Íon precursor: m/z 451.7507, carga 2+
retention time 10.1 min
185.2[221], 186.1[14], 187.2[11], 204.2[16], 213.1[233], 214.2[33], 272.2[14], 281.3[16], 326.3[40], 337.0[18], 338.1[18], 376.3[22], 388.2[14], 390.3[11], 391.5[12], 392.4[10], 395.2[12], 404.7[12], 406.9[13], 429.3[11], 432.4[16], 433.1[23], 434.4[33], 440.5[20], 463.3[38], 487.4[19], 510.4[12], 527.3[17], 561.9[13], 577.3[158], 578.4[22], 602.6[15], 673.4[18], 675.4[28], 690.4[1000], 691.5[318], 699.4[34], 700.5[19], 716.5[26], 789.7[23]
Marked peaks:
- y4, 376.3
- y5, 463.3
- y6, 577.3
- y7, 690.4
- y8, 789.7
- b2, 213.1
- b3, 326.3
- b7, 699.4
- a2, 185.2
- y6 isotope, 578.4
- y7 isotope, 691.5
- b7 isotope, 700.5
Possible peptides:
1. LVINSGN[Deamidated]GK (98%)
Molecular formula: C38H67N11O14 | Calculated mass: 901.4869 Da | Mass error: -0.1 ppm | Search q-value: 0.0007 | Order not shown by the fragments: G6-N7, G8-K9

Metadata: The sample was digested using trypsin. Measured on LTQ Orbitrap Elite. MS2 resolution: low (0.5 m/z tolerance).